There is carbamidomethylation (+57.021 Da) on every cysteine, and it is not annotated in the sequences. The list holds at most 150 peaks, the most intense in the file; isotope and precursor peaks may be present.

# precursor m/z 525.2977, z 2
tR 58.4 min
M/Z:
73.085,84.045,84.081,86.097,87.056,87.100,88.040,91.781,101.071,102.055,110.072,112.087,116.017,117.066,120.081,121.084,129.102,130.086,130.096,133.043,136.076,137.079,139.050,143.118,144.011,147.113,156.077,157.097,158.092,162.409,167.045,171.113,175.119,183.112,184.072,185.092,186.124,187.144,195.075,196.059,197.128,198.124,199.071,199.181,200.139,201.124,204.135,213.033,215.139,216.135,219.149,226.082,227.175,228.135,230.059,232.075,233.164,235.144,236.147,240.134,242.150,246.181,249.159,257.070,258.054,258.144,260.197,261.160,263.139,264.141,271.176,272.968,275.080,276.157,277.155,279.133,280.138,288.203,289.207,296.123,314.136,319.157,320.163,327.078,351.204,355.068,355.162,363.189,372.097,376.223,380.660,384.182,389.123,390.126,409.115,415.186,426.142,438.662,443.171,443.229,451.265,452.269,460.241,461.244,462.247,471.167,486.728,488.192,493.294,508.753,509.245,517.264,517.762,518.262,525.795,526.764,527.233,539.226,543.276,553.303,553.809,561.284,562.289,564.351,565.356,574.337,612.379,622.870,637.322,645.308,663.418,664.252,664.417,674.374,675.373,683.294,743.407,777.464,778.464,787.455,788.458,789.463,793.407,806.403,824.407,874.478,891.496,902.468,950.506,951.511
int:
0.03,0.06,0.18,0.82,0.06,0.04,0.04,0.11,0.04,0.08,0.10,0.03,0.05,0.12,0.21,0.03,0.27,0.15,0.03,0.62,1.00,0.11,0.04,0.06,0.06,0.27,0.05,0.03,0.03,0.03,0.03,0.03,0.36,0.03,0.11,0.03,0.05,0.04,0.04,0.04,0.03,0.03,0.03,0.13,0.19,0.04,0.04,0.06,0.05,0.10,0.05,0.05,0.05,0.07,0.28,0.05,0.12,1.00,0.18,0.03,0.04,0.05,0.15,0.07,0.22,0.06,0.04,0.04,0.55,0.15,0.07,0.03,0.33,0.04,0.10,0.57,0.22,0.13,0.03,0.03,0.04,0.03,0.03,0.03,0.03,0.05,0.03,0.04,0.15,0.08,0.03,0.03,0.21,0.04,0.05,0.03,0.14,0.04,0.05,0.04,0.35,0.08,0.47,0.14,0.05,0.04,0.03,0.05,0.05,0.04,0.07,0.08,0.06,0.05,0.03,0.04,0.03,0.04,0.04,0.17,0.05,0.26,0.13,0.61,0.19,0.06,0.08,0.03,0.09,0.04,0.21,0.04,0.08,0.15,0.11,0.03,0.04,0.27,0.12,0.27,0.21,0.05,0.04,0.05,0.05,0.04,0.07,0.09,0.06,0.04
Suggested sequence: VYLITPSEK
Confidence: 0.99
Calculated mass: 1048.5805 Da; Error: +0.4 ppm; Matched intensity: 40%; Order not fixed by the main ion series: none
Peak assignments: 84.045 [E-H2O immonium] | 84.081 [K-NH3 immonium] | 86.097 [L/I immonium] | 87.100 [L/I immonium isotope] | 102.055 [E immonium] | 129.102 [y1-H2O+] | 130.086 [y1-NH3+] | 136.076 [Y immonium] | 137.079 [Y immonium isotope] | 147.113 [y1+] | 235.144 [a2+] | 236.147 [a2+ isotope] | 258.144 [y2-H2O+] | 263.139 [b2+] | 264.141 [b2+ isotope] | 276.157 [y2+] | 296.123 [PSE-H2O internal] | 314.136 [PSE internal] | 363.189 [y3+] | 376.223 [b3+] | 460.241 [y4+] | 461.244 [y4+ isotope] | 462.247 [y4+ 2nd isotope] | 543.276 [y5-H2O+] | 561.284 [y5+] | 562.289 [y5+ isotope] | 674.374 [y6+] | 675.373 [y6+ isotope] | 787.455 [y7+] | 788.458 [y7+ isotope] | 789.463 [y7+ 2nd isotope] | 950.506 [y8+] | 951.511 [y8+ isotope]

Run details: Source organism: Mus musculus. The sample: material: retina; genotype: wild type; health: healthy; time: postnatal day 38; setting: dark rearing to postnatal day 28, then cyclic light rearing for 9 days; sex: female. Digestion of the proteins employed trypsin. How were the spectra acquired? On Q Exactive, using HCD.